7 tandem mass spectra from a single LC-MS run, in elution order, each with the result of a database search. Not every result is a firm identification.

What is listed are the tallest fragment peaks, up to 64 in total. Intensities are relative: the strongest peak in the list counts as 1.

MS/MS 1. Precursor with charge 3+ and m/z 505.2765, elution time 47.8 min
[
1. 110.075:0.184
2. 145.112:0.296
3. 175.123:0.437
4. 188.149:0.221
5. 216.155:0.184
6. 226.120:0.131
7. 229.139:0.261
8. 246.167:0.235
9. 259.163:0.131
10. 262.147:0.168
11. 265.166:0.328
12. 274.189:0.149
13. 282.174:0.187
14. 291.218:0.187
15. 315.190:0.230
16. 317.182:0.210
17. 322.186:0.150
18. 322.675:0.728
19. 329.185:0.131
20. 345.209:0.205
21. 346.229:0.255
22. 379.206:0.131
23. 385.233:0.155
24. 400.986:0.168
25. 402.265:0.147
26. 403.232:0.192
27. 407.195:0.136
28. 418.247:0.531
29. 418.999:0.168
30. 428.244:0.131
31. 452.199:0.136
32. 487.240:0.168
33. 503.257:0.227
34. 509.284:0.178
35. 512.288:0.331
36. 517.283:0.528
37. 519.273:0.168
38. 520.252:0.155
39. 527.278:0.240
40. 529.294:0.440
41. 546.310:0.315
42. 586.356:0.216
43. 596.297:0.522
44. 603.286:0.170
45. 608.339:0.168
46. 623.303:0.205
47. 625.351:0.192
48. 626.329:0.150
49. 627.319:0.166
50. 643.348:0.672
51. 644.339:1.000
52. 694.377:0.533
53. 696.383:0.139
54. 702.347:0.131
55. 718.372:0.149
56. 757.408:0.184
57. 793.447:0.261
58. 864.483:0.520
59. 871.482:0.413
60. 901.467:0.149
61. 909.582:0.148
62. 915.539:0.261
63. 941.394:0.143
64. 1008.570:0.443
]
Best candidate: (itraq4)-RLDDINPQTAAR
Match probability: 70%
Also possible: (itraq4)-RLDDLNPQTAAR (prob. 15%)
I/L variants: identical fragment masses.
Precursor neutral mass: 1512.808 Da
What each peak is, taking the likeliest candidate: [(145.112, "cleaved tag"), (175.123, "y1"), (265.166, "b3++"), (322.186, "y6++"), (322.675, "b4++"), (379.206, "y7++"), (418.247, "y4"), (512.288, "b3-NH3"), (546.310, "y5"), (625.351, "y6-H2O"), (626.329, "b4-H2O"), (627.319, "b4-NH3"), (643.348, "y6"), (644.339, "b4"), (757.408, "y7"), (871.482, "b6")]

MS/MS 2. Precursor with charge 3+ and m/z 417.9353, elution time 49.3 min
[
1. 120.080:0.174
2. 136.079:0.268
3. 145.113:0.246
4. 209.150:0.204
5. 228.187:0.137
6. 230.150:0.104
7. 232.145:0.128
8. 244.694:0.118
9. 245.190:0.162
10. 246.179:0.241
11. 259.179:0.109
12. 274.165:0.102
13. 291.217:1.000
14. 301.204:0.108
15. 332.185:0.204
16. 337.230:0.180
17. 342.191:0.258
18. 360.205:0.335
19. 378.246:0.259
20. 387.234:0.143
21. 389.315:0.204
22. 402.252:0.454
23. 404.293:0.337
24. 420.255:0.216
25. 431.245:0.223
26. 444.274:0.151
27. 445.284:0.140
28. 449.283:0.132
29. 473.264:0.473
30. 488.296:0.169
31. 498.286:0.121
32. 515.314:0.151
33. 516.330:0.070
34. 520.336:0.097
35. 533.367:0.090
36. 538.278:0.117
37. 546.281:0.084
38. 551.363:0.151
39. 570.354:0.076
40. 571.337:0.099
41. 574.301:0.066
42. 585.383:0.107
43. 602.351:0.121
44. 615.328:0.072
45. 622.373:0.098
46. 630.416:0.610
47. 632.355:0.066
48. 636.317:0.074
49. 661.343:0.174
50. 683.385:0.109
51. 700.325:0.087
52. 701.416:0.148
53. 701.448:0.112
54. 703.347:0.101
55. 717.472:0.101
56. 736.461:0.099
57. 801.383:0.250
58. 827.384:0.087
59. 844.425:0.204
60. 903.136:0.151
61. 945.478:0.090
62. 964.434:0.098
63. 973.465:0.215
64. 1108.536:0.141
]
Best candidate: (itraq4)-K(itraq4)VNAFIK(itraq4)
Match probability: 98%
Also possible: none
Monoisotopic mass: 1250.8076 Da; Precursor error: -18.8 ppm; Share of listed intensity explained: 24%; Cleavages seen: 5 of 6; Protein match: ABC transporter substrate-binding protein (DN052_12945, A0A2W1K1A2); Location: 154-160; Organism: Acidithiobacillus ferrooxidans; Precursor neutral mass: 1250.784 Da
What each peak is: [(120.080, "imm F"), (291.217, "y1"), (389.315, "a1"), (404.293, "y2"), (551.363, "y3"), (630.416, "b3"), (701.448, "b4"), (736.461, "y5")]

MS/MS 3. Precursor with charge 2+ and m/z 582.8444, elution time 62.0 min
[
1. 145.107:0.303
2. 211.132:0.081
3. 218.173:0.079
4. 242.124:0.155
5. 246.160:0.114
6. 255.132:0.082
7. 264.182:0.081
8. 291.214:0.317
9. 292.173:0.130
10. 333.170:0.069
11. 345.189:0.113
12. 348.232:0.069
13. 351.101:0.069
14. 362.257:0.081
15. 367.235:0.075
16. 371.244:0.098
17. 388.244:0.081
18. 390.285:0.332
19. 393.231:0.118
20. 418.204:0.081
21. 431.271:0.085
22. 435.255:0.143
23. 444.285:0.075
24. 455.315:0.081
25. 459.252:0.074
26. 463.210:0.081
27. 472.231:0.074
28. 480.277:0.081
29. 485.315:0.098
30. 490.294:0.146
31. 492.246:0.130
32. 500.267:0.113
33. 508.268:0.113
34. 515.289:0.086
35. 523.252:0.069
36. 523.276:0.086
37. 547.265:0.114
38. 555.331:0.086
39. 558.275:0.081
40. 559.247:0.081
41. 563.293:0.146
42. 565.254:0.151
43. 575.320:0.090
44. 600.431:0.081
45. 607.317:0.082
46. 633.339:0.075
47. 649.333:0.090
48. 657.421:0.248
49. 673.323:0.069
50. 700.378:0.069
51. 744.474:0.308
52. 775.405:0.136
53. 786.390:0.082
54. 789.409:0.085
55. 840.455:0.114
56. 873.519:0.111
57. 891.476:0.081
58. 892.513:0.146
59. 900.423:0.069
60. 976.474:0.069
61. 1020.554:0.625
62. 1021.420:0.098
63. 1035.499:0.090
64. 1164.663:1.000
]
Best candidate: (itraq4)-FESGPLVK(itraq4)
Match probability: 99%
Also possible: none
Monoisotopic mass: 1163.6794 Da; Precursor error: -4.4 ppm; Share of listed intensity explained: 21%; Cleavages seen: 5 of 7; Protein match: Elongation factor 4 (lepA, B5EQB5); Location: 478-485; Organism: Acidithiobacillus ferrooxidans; Precursor neutral mass: 1163.674 Da
What each peak is: [(264.182, "a1"), (291.214, "y1"), (292.173, "b1"), (367.235, "int(GPLV)"), (390.285, "y2"), (393.231, "a2"), (547.265, "b4-H2O"), (600.431, "y4"), (744.474, "y6"), (775.405, "b6"), (873.519, "y7")]

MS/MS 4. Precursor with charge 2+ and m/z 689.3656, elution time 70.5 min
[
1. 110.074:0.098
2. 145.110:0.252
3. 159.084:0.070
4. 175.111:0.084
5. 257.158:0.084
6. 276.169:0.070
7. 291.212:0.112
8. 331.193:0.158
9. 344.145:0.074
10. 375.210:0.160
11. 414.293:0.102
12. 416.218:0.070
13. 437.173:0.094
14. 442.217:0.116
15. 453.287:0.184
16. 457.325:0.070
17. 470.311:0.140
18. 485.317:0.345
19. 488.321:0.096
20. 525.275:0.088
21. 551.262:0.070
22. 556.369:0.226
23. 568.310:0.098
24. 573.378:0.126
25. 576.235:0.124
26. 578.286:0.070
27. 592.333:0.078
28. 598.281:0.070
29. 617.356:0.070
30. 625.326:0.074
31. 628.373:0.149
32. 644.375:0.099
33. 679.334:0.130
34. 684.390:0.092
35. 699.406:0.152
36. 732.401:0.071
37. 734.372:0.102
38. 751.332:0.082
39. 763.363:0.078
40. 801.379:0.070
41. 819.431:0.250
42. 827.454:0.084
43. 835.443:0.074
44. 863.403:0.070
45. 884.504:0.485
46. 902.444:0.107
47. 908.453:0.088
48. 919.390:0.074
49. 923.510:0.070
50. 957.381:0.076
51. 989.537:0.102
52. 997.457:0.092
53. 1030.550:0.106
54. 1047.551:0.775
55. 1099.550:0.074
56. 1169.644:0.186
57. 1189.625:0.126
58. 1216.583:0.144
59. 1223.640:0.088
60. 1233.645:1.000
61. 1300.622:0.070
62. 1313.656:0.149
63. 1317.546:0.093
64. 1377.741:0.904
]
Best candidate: (itraq4)-WYGQAGTPVVR
Match probability: 99%
Also possible: none
Monoisotopic mass: 1376.7323 Da; Precursor error: -11.3 ppm; Share of listed intensity explained: 37%; Cleavages seen: 5 of 10; Protein match: Aminopeptidase N (DN052_00110, A0A2W1K3T0); Location: 445-455; Organism: Acidithiobacillus ferrooxidans; Precursor neutral mass: 1376.717 Da
What each peak is: [(145.110, "cleaved tag"), (257.158, "y2-NH3"), (331.193, "b1"), (453.287, "y4-NH3"), (470.311, "y4"), (628.373, "y6"), (679.334, "b4"), (699.406, "y7"), (884.504, "y9"), (908.453, "b7"), (1030.550, "y10-NH3"), (1047.551, "y10"), (1377.741, "p")]

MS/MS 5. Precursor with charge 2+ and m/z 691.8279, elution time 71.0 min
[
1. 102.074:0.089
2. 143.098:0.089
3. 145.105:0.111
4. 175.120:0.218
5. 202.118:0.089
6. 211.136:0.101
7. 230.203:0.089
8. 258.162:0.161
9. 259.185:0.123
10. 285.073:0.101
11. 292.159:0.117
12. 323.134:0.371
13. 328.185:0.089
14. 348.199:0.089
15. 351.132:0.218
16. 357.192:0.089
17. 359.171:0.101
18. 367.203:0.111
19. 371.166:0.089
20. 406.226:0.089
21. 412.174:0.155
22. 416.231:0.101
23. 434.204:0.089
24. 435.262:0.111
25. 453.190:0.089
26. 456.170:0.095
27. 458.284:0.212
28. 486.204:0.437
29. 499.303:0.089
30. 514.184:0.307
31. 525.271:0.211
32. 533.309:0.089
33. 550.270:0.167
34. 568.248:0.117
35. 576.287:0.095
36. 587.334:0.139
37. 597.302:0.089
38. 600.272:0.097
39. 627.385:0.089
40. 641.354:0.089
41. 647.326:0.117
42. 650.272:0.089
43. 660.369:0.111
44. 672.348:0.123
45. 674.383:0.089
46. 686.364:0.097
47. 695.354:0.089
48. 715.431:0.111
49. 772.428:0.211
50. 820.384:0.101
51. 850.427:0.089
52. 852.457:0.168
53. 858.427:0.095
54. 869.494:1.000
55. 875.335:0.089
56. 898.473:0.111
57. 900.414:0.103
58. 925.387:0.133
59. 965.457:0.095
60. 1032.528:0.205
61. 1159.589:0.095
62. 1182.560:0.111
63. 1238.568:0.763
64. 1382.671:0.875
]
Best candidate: (itraq4)-GC(mmts)YPGQEIVAR
Match probability: 90%
Also possible: none
Monoisotopic mass: 1381.6604 Da; Precursor error: -13.9 ppm; Share of listed intensity explained: 40%; Cleavages seen: 4 of 10; Precursor neutral mass: 1381.641 Da
What each peak is: [(175.120, "y1"), (323.134, "a2"), (351.132, "b2"), (486.204, "a3"), (514.184, "b3"), (525.271, "int(PGQEI)"), (772.428, "y7"), (852.457, "y8-NH3"), (869.494, "y8"), (1032.528, "y9"), (1382.671, "p")]

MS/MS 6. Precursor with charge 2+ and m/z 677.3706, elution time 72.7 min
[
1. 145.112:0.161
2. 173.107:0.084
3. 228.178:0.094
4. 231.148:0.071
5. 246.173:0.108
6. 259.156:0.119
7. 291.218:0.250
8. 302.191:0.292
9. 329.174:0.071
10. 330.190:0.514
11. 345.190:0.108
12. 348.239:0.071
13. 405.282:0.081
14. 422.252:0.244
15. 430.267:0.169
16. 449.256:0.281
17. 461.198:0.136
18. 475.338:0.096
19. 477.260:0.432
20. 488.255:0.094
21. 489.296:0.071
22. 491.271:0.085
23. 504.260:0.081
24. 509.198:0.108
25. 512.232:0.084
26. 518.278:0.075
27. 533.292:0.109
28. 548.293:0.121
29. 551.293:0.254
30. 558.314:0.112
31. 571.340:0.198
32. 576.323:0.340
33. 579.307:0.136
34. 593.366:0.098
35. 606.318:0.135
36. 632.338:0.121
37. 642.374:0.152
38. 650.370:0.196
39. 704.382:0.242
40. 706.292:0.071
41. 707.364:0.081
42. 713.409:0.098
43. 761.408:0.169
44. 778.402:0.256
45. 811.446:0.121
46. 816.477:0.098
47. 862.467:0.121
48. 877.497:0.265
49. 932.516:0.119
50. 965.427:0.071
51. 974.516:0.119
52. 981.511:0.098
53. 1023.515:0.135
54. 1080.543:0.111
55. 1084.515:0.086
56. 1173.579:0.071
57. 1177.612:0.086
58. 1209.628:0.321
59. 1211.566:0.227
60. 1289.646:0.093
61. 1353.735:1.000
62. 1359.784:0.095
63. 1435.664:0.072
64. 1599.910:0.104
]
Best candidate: (itraq4)-GGAFVQVEMK(itraq4)
Match probability: 99%
Also possible: none
Monoisotopic mass: 1352.7366 Da; Precursor error: -7.3 ppm; Share of listed intensity explained: 36%; Cleavages seen: 8 of 9; Protein match: Elongation factor P (efp, B5EPM9); Location: 34-43; Organism: Acidithiobacillus ferrooxidans; Precursor neutral mass: 1352.727 Da
What each peak is: [(259.156, "b2"), (291.218, "y1"), (302.191, "a3"), (330.190, "b3"), (422.252, "y2"), (477.260, "b4"), (533.292, "y3-H2O"), (548.293, "y8++"), (551.293, "y3"), (558.314, "b5-H2O"), (576.323, "b5"), (650.370, "y4"), (704.382, "b6"), (761.408, "y5-NH3"), (877.497, "y6")]

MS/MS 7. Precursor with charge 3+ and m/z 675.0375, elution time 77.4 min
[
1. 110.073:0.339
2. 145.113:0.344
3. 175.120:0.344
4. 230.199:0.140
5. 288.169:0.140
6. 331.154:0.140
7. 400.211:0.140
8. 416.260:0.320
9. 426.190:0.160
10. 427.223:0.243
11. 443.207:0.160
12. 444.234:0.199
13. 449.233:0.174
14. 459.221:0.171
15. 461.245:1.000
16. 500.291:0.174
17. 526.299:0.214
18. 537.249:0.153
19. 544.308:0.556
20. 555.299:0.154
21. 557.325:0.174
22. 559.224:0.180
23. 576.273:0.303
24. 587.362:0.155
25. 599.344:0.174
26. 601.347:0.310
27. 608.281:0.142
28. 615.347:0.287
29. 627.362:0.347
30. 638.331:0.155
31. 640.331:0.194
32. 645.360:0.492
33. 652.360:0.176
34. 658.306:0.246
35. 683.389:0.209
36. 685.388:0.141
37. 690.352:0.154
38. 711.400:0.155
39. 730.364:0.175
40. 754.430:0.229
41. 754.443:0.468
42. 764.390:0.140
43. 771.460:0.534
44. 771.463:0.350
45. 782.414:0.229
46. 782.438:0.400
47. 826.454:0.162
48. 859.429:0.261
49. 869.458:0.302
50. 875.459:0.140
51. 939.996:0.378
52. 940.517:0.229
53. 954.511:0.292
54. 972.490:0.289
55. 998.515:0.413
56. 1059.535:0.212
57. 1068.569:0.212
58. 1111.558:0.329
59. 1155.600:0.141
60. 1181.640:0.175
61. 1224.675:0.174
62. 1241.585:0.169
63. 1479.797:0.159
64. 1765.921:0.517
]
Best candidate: (itraq4)-LGTQTHLIEDAQQLRR
Match probability: 90%
Also possible: none
Monoisotopic mass: 2022.1092 Da; Precursor error: -9.2 ppm; Share of listed intensity explained: 30%; Cleavages seen: 7 of 15; Protein match: 4-hydroxy-3-methylbut-2-enyl diphosphate reductase (ispH, B5ERJ7); Location: 236-251; Organism: Acidithiobacillus ferrooxidans; Precursor neutral mass: 2022.091 Da
What each peak is: [(110.073, "imm H"), (175.120, "y1"), (230.199, "a1"), (416.260, "b3"), (627.362, "b5-H2O"), (645.360, "b5"), (683.389, "y5-NH3"), (754.430, "y6-NH3"), (771.460, "y6"), (782.438, "b6"), (869.458, "y7-NH3"), (998.515, "y8-NH3"), (1224.675, "y10-NH3"), (1479.797, "y12"), (1765.921, "y15")]

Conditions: Species sampled: Acidithiobacillus ferrooxidans ATCC 53993. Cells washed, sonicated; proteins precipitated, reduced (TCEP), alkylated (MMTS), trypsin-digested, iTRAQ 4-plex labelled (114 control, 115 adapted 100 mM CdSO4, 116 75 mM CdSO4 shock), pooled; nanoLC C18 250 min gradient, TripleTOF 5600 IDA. The sample: strain: ATCC 53993; material: cells; itraq mix: control (114), adapted to 100 mM CdSO4 (115), 60 min shock in 75 mM CdSO4 (116). Peptides were produced with trypsin as the protease. Spectrometer: TripleTOF 5600.